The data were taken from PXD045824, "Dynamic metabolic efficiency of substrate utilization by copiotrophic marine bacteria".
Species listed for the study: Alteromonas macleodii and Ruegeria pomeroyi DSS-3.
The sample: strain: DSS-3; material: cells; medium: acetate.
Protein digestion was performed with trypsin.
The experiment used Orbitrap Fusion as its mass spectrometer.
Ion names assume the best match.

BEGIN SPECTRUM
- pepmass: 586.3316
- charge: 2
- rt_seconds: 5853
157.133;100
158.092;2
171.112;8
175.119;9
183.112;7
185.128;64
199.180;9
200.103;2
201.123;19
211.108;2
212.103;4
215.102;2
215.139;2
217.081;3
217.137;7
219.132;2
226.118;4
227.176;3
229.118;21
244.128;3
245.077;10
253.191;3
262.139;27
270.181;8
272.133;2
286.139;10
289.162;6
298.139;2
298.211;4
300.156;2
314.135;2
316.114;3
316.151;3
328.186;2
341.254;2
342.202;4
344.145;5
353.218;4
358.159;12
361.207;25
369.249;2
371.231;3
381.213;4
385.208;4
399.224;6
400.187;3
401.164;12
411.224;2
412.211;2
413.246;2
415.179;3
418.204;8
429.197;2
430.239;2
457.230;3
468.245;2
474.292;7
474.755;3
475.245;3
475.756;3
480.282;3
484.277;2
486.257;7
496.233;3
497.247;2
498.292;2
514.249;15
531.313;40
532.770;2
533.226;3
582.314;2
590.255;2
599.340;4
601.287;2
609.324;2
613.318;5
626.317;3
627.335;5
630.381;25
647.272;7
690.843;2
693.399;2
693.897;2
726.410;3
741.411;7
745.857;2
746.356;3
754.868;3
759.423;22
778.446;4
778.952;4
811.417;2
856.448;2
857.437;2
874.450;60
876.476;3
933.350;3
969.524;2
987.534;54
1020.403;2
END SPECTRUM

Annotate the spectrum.
262.14 → y2 +DK
361.21 → y3 +V
474.29 → y4 +L
531.31 → y5 +G
630.38 → y6 +V
759.42 → y7 +E
874.45 → y8 +D
987.53 → y9 +L
185.13 → b2 +AL
298.21 → b3 +L
244.13 → y2-H2O
741.41 → y7-H2O
856.45 → y8-H2O
969.52 → y9-H2O
157.13 → a2
171.11 → internal-GL
199.18 → internal-LL-CO
201.12 → internal-LD-CO
215.10 → internal-VD
217.08 → internal-DE-CO
227.18 → internal-LL
229.12 → internal-LD
245.08 → internal-DE
270.18 → internal-VGL
286.14 → internal-EVG
328.19 → internal-LVD
342.20 → internal-LLD
344.15 → internal-DEV
358.16 → internal-LDE
369.25 → internal-VGLV
385.21 → internal-GLVD
399.22 → internal-EVGL
401.16 → internal-DEVG
457.23 → internal-LDEV

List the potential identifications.
ALLDEVGLVDK
Assignment confidence: 0.99
Competing matches: none in contention

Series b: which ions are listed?
b2 and b3.

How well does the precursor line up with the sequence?
Computed m/z 586.3321, giving -0.8 ppm error.

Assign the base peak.
m/z 157.133 = a2; the first 2 residues (AL), charge 1+, minus CO.